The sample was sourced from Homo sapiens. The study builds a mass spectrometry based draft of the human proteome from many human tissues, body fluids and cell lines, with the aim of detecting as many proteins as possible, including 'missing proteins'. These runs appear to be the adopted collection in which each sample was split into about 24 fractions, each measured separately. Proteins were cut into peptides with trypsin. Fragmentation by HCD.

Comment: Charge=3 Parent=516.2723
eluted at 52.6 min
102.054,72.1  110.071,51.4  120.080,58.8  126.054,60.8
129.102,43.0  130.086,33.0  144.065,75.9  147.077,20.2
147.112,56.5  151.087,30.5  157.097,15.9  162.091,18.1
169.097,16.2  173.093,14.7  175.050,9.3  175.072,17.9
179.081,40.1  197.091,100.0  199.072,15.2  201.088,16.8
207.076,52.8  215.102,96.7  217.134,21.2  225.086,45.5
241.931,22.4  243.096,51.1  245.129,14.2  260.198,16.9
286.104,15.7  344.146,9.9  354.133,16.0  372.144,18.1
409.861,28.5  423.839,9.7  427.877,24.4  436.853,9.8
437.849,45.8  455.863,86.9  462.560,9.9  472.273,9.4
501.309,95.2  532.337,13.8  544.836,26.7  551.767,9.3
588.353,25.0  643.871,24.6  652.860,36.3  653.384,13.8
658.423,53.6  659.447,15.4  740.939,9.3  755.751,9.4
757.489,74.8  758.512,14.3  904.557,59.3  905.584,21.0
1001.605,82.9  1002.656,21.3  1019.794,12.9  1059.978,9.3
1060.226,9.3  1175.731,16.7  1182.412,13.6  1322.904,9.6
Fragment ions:
147.112,y1+ +K
260.198,y2+ +L
658.423,y5+ +ERL
757.489,y6+ +V
904.557,y7+ +F
1001.605,y8+ +P
501.309,y8++
652.860,y11++ +ESS
243.096,b2+ +[Acetyl]-EA
372.144,b3+ +E
129.102,y1-H2O+
130.086,y1-NH3+
225.086,b2-H2O+
354.133,b3-H2O+
144.065,a1+
215.102,a2+
344.146,a3+
147.077,internal-SS-CO
173.093,internal-AE-CO
175.072,internal-SS
201.088,internal-AE
217.134,internal-PF-CO
245.129,internal-PF
102.054,imm E
120.080,imm F
Sequence: [Acetyl]-EAESSPFVERLLK
Confidence: 99%
Mods: acetylation on the N-terminus
Calculated mass: 1545.8039 Da
Error: -5.7 ppm
Bonds covered: 8 of 12
Protein: Endoplasmin (HSP90B1, P14625)
Organism: Homo sapiens
Measured neutral mass: 1545.795 Da
Order not shown by the fragments: E1-A2, E9-L11